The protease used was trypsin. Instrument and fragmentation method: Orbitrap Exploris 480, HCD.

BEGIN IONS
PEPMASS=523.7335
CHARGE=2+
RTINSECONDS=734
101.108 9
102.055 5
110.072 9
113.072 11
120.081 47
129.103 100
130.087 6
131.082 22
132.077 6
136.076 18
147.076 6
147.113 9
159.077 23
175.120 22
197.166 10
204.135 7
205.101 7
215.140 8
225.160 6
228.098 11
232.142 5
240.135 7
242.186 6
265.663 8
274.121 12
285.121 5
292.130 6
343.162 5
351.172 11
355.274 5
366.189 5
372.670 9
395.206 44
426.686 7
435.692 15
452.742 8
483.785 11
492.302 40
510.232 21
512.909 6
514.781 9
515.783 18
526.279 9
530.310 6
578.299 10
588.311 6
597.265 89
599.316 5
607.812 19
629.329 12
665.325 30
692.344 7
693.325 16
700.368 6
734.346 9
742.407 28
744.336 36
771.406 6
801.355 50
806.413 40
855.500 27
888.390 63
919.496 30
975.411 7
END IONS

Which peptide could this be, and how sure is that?
ASSGFSDYGR (99%)

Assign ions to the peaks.
120.081 (imm F) | 131.082 (a2+) | 136.076 (imm Y) | 159.077 (b2+) | 175.120 (y1+) | 228.098 (b3-H2O+) | 232.142 (y2+) | 274.121 (int SGF-H2O) | 285.121 (b4-H2O+) | 292.130 (int SGF) | 372.670 (y6++) | 395.206 (y3+) | 435.692 (y8-H2O++) | 510.232 (y4+) | 597.265 (y5+) | 744.336 (y6+) | 801.355 (y7+) | 888.390 (y8+) | 975.411 (y9+)
Apparently also in the isolation window: KLIDNLM[+15.9949]GK, 2+, precursor 524.30. Ions: 147.113 (y1+) | 204.135 (y2+) | 242.186 (b2+) | 351.172 (y3+) | 355.274 (b3+) | 578.299 (y5+) | 693.325 (y6+) | 806.413 (y7+) | 919.496 (y8+)